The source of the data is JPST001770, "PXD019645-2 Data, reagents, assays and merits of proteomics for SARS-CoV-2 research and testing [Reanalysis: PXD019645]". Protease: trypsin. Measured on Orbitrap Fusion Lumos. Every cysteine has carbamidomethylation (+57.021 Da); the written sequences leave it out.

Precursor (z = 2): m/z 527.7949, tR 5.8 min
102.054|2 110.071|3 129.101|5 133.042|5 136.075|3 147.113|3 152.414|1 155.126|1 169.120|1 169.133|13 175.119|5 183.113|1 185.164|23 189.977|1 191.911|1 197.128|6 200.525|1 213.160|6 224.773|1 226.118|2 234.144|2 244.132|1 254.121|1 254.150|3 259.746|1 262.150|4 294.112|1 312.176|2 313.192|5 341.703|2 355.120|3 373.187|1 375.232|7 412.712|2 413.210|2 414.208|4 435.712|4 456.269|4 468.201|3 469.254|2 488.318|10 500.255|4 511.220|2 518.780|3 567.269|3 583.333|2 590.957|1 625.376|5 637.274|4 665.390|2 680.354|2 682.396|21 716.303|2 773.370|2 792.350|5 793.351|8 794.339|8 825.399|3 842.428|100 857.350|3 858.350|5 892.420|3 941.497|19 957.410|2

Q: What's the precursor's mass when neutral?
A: Neutral mass = 2 × (m/z − 1.00728) = 1053.575 Da.

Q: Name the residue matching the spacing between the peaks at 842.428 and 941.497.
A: For a gap of 99.069, the match is valine (V), with residue mass 99.068.

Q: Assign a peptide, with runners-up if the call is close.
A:
1) LVCGHIISR [high]

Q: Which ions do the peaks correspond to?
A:
| m/z | ion |
|---|---|
| 842.428 | y7 |
| 185.164 | a2 |
| 682.396 | y6 |
| 941.497 | y8 |
| 488.318 | y4 |
| 375.232 | y3 |
| 213.160 | b2 |
| 133.042 | immonium C(cam) |
| 625.376 | y5 |
| 313.192 | y5²⁺ |
| 175.119 | y1 |
| 262.150 | y2 |
| 110.071 | immonium H |
| 355.120 | CGH internal |
| 468.201 | CGHI internal |
| 825.399 | y7-NH3 |
| 567.269 | b5 |
| 412.712 | y7-H2O²⁺ |
| 680.354 | b6 |
| 341.703 | y6²⁺ |
| 373.187 | b3 |